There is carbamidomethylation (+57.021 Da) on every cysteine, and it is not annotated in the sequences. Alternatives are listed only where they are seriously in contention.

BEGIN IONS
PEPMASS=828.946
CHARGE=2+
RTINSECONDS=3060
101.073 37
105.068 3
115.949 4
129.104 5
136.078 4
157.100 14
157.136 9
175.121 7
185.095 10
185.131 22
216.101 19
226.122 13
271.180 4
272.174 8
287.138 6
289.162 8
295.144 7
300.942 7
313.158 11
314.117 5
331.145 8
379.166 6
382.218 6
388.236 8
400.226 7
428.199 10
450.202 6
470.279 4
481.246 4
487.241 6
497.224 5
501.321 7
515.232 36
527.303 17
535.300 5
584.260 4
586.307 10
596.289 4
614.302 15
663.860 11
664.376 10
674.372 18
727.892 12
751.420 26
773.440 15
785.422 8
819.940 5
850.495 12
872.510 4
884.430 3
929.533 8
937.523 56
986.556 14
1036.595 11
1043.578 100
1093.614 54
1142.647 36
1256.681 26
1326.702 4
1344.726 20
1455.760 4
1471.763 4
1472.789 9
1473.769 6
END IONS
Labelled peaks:
y1 175.121
y2 272.174
y4 470.279
y5 527.303
y6 674.372
y7 773.440
y8 872.510
y9 929.533
y10 986.556
y11 1043.578
y12 1142.647
y13 1344.726
y14 1472.789
y15^2 785.422
b2 185.095
b3 313.158
b4 515.232
b5 614.302
b9 884.430
y13-H2O^2 663.860
y14-NH3 1455.760
y14-H2O^2 727.892
b3-H2O 295.144
b4-H2O 497.224
b5-H2O 596.289
a2 157.100
a5 586.307
parent-H2O^2 819.940
PQ internal 226.122
QW(ox) internal 331.145
PQW(ox) internal 428.199
immonium Q 101.073
What it could be:
#1 SPQW(ox)VGGGVVFGPTPR (very likely, 90%)
Intensity explained: 57%; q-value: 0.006; Observed mass: 1655.877 Da

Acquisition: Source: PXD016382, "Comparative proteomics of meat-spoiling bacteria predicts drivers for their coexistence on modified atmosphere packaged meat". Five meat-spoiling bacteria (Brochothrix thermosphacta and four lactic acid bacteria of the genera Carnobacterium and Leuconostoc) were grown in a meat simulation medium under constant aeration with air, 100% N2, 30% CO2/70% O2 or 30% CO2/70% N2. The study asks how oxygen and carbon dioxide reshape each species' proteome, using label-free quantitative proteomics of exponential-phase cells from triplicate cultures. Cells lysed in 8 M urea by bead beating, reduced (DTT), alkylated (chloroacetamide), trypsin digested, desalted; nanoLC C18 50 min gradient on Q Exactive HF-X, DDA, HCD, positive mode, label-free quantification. The proteins underwent trypsin digestion. Fragment spectra were generated by HCD and measured on Q Exactive HF-X.